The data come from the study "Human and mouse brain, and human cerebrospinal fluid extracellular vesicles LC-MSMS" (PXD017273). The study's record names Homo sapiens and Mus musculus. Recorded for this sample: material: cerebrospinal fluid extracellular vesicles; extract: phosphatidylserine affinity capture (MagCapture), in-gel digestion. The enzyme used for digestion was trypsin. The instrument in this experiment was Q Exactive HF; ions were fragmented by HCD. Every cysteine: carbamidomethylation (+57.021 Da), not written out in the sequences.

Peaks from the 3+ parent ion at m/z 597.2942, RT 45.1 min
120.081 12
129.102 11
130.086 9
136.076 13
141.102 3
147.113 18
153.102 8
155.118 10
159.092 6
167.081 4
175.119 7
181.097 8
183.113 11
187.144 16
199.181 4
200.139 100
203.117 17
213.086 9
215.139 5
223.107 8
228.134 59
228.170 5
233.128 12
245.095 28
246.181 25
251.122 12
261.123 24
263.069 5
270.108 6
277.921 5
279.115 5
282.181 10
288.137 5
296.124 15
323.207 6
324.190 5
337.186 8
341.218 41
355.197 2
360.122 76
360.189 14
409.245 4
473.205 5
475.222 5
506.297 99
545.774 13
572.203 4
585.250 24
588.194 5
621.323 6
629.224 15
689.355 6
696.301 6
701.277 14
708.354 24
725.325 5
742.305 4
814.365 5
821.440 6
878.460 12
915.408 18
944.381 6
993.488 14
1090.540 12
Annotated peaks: 147.11 is y1; 246.18 is y2; 409.25 is y3; 506.30 is y4; 621.32 is y5; 708.35 is y6; 821.44 is y7; 878.46 is y8; 993.49 is y9; 1090.54 is y10; 545.77 is y10++; 725.33 is y13++; 228.13 is b2; 341.22 is b3; 129.10 is y1-H2O; 130.09 is y1-NH3; 228.17 is y2-H2O; 323.21 is b3-H2O; 324.19 is b3-NH3; 200.14 is a2; 213.09 is internal DP; 233.13 is internal PY-CO; 245.10 is internal PM[Oxidation]; 261.12 is internal PY; 263.07 is internal M[Oxidation]D; 270.11 is internal PN[Deamidated]G; 360.12 is internal PM[Oxidation]D; 360.19 is internal PYV; 473.21 is internal IPM[Oxidation]D; 475.22 is internal DPYV; 572.20 is internal PM[Oxidation]DPN[Deamidated]; 585.25 is internal PN[Deamidated]GLSD; 629.22 is internal PM[Oxidation]DPN[Deamidated]G; 136.08 is imm Y
Candidate sequences: {"NLIPM[Oxidation]DPN[Deamidated]GLSDPYVK": "secure"}
Modifications: oxidation on M5 and deamidation on N8 | Calculated mass: 1788.8604 Da | Matched intensity: 74% | Backbone bonds with an ion: 12 of 15 | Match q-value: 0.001 | Neutral mass: 1788.861 Da | Stretches of unproven order: N1-L2, P4-D6